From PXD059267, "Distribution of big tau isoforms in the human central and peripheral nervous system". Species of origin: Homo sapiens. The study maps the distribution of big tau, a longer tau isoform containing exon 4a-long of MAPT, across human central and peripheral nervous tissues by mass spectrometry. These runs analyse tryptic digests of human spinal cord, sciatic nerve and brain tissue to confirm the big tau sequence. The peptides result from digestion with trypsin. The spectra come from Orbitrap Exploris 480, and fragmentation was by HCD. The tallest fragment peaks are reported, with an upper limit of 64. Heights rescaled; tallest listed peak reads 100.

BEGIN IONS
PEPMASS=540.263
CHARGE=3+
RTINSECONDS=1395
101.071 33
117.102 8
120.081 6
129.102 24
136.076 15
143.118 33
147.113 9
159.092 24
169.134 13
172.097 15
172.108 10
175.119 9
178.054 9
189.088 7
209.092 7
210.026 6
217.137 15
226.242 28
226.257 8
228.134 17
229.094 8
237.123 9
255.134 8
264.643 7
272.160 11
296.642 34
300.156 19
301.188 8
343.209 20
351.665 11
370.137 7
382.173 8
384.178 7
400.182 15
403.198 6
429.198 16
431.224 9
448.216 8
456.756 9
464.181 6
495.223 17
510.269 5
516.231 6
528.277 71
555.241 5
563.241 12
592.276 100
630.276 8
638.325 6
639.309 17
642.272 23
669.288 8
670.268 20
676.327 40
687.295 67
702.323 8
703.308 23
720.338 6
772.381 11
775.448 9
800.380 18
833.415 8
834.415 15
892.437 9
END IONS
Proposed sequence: [Carbamidomethyl]-LEESGGGLVQPGGSM[Oxidation]K (65%); alternatively LE[Carbamidomethyl]ESGGGLVQPGGSM[Oxidation]K (5%); alternatively [Carbamidomethyl]-LEESGGGLVQP[Oxidation]GGSMK (5%); alternatively anything else (25%)
Neutral mass: 1617.767 Da
Fragment assignments, assuming the first: 592.28 is y6; 528.28 is y6-CH4SO; 687.30 is b7; 296.64 is y6++; 143.12 is a1; 101.07 is immonium Q; 129.10 is y1-H2O; 703.31 is y7-NH3; 300.16 is b2; 800.38 is b8; 495.22 is y5; 228.13 is internal-GGL; 429.20 is b3; 351.67 is y7-H2O++; 772.38 is a8; 272.16 is a2; 431.22 is y5-CH4SO; 147.11 is y1; 630.28 is b6; 702.32 is y7-H2O; 669.29 is b7-H2O; 264.64 is y6-CH4SO++; 720.34 is y7; 516.23 is b4; 555.24 is b5-H2O